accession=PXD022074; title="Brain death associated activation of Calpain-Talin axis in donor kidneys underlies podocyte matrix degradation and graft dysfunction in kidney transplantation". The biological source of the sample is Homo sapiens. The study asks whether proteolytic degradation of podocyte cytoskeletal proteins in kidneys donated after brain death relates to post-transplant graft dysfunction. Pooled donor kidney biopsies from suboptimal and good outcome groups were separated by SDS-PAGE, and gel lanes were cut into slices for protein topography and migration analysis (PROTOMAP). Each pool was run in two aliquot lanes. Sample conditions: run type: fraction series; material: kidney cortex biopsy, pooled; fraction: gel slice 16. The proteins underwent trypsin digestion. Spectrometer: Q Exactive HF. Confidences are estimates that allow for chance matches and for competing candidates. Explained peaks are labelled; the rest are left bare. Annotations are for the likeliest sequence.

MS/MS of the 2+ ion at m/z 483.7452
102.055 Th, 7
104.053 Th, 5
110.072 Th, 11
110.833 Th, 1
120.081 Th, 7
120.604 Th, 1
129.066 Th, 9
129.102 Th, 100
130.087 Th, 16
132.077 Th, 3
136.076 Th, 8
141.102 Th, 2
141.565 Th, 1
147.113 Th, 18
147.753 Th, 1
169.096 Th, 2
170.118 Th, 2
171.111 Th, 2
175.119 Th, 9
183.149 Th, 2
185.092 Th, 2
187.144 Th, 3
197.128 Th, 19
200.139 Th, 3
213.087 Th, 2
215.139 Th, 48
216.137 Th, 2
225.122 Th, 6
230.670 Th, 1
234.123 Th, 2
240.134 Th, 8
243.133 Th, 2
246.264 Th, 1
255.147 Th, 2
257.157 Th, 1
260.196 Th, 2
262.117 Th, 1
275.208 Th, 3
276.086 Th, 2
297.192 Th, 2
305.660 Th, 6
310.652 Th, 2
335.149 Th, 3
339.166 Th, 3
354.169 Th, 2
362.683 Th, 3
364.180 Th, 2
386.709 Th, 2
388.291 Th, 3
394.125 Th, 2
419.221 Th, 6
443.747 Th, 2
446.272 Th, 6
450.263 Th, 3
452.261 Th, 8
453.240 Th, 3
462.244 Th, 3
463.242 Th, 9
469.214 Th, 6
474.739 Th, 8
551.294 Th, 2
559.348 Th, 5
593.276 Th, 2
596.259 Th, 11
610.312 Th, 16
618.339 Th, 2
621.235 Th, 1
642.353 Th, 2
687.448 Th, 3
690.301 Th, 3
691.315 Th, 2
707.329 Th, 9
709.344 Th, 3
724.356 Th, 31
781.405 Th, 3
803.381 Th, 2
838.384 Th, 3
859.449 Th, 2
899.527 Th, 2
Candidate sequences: no confident match